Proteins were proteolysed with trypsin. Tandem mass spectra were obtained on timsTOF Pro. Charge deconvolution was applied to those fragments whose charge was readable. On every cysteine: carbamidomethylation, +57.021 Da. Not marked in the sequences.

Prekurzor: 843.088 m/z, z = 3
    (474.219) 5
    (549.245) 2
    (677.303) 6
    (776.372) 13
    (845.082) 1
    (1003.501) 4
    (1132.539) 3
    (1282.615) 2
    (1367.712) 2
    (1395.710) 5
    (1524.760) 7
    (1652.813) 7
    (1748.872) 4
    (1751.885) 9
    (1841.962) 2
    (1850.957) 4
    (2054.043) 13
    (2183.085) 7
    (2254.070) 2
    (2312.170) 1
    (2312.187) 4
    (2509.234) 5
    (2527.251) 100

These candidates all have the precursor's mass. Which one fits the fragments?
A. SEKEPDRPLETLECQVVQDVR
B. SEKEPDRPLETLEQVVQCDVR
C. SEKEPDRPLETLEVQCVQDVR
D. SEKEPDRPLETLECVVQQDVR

Choose B, SEKEPDRPLETLEQVVQCDVR. b and y ions matched in the spectrum: 10 for A, 16 for B, 12 for C and 10 for D.

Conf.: high, 99%
Assigned peaks: 474.219: b4 | 549.245: y4 | 677.303: y5 | 776.372: y6 | 1003.501: y8 | 1132.539: y9 | 1282.615: b11 | 1367.712: a12 | 1395.710: b12 | 1524.760: b13 | 1652.813: b14 | 1751.885: b15 | 1841.962: y15 | 1850.957: b16 | 2054.043: y17 | 2183.085: y18 | 2254.070: b19 | 2527.251: prec